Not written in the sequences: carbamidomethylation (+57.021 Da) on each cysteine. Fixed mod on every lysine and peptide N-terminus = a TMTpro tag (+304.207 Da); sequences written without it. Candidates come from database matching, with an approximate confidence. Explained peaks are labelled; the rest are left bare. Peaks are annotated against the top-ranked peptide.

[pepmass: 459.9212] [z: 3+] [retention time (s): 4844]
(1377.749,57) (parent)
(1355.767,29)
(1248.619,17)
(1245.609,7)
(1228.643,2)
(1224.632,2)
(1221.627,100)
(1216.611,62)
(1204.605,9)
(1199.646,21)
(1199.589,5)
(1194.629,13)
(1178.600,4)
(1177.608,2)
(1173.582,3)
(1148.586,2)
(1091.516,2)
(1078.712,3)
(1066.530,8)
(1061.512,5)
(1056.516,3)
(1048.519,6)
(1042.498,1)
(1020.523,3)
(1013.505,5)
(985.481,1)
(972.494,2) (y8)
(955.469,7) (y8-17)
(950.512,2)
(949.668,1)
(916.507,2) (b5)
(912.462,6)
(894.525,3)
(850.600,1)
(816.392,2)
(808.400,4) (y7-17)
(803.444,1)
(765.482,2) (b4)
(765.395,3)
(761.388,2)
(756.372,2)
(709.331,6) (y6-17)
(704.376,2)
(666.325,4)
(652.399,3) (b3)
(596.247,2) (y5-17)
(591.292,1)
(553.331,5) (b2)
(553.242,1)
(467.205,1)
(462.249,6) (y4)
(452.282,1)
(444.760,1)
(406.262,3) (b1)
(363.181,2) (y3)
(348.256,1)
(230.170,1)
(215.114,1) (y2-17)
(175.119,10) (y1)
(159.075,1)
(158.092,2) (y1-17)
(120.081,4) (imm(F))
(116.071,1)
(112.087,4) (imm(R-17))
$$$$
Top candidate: TFVLEVMGR and a sodium ion in place of a proton (+21.982 Da), position not fixed by the fragments
Match confidence: weak
Precursor neutral mass: 1376.742 Da

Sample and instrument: The analysed material came from Rattus norvegicus. Experimental condition: material: hippocampus; time: young adult (8 weeks old at start); tmt mix: ethanol gavage and water gavage rats; fraction: 14. The peptides result from digestion with trypsin. Spectra from Q Exactive HF.